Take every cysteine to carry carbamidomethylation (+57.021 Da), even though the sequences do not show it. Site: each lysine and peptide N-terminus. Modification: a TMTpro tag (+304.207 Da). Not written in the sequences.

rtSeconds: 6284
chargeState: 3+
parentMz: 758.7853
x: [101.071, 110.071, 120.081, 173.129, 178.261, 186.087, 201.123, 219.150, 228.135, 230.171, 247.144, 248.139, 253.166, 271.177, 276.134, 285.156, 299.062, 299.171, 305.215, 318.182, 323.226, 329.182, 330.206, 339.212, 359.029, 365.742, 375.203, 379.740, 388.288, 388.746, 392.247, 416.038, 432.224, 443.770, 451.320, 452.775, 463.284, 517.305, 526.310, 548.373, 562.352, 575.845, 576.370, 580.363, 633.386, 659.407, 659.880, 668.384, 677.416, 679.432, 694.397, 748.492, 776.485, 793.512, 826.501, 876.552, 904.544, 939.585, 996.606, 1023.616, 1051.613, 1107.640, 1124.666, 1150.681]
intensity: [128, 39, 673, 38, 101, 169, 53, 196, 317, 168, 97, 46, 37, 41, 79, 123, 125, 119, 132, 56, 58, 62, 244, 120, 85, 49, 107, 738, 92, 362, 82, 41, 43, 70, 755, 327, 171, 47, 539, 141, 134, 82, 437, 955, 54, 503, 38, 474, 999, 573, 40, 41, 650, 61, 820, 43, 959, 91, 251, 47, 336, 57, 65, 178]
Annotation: [(451.320, "y1 +K"), (580.363, "y2 +E"), (679.432, "y3 +V"), (826.501, "y4 +F"), (939.585, "y5 +I"), (996.606, "y6 +G"), (1124.666, "y7 +Q"), (392.247, "b1 +S"), (463.284, "b2 +A"), (576.370, "b3 +L"), (677.416, "b4 +T"), (776.485, "b5 +V"), (904.544, "b6 +Q"), (1051.613, "b7 +F"), (1150.681, "b8 +V"), (562.352, "y2-H2O"), (1107.640, "y7-NH3"), (659.407, "b4-H2O"), (548.373, "a3"), (748.492, "a5"), (876.552, "a6"), (1023.616, "a7"), (173.129, "internal TV-CO"), (186.087, "internal QG"), (201.123, "internal TV"), (219.150, "internal FV-CO"), (228.135, "internal VQ"), (247.144, "internal FV"), (248.139, "internal QF-CO"), (276.134, "internal QF"), (285.156, "internal VQG"), (299.171, "internal QGI"), (318.182, "internal GIF"), (329.182, "internal TVQ"), (375.203, "internal VQF"), (432.224, "internal FVQG"), (101.071, "imm(Q)"), (120.081, "imm(F)"), (305.215, "cleaved tag")]
Proposed sequence: SALTVQFVQGIFVEK (99%)
Mods: only the fixed ones | Chemical formula: C94[13C]14H174N20[15N]4O28 | Calculated monoisotopic mass: 2273.3280 Da | Precursor mass error: +2.6 ppm | Share of listed intensity explained: 73% | Bond coverage: 14 of 14 | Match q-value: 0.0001 | Precursor neutral mass: 2273.334 Da

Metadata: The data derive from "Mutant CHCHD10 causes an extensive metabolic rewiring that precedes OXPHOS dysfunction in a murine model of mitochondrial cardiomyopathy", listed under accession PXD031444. The sample analysed here came from Mus musculus. Recorded for this sample: material: heart. Digest: trypsin. Measured on Orbitrap Fusion Lumos (HCD).